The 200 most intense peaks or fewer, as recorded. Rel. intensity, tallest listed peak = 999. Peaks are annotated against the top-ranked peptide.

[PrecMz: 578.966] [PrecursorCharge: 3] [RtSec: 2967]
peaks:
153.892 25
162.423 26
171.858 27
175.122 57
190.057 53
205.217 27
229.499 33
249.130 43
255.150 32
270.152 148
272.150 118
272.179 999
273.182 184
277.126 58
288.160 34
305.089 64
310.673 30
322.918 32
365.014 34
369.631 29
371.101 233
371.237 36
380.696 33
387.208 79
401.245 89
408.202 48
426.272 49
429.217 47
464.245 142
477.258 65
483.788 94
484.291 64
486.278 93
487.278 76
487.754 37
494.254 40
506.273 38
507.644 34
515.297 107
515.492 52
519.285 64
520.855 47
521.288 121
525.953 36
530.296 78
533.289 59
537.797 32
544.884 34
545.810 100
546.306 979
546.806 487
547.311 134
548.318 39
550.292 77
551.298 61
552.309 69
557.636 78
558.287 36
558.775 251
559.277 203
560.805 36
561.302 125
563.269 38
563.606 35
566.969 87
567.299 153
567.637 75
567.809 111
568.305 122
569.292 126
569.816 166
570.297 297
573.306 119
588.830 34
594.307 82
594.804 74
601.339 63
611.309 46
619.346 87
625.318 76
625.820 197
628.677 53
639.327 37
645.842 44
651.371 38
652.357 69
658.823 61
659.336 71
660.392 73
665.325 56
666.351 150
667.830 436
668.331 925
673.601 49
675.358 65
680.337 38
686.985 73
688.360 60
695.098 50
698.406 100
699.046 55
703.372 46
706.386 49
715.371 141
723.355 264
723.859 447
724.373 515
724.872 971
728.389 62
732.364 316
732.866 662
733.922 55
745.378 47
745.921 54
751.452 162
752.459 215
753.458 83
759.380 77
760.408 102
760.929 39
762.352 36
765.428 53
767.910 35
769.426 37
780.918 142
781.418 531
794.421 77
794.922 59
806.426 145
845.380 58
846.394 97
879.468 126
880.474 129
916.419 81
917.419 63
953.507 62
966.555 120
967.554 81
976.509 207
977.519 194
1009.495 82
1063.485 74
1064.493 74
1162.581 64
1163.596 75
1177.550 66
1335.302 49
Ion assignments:
- 175.122: y1+
- 486.278: y4+
- 573.306: y5+
- 759.380: y6+
- 558.775: y10++
- 594.307: y11++
- 667.830: y12++
- 724.373: y13++
- 780.918: y14++
- 288.160: b3+
- 401.245: b4+
- 619.346: b6+
- 976.509: b10+
- 1162.581: b11+
- 625.318: b12++
- 732.364: b14++
- 255.150: y2-NH3+
- 658.823: y12-H2O++
- 530.296: b5-H2O+
- 601.339: b6-H2O+
- 715.371: b8-H2O+
- 723.355: b14-H2O++
- 723.859: b14-NH3++
- 559.277: y10++ isotope
- 594.804: y11++ isotope
- 977.519: b10+ isotope
Match: SSIIFAGGDKWSVDPR
Match confidence: 99%
Modifications: none; Elemental formula: C78H119N21O24; Calculated mass: 1733.8737 Da; Intensity explained: 23%; Backbone bonds with an ion: 10 of 15; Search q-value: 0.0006; Taxon: Homo sapiens; Precursor neutral mass: 1733.876 Da

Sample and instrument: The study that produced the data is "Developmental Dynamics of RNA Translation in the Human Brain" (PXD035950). Origin (species): Homo sapiens. The peptides result from digestion with trypsin. The fragmentation method was CID, and the measurements were made on LTQ Orbitrap Velos.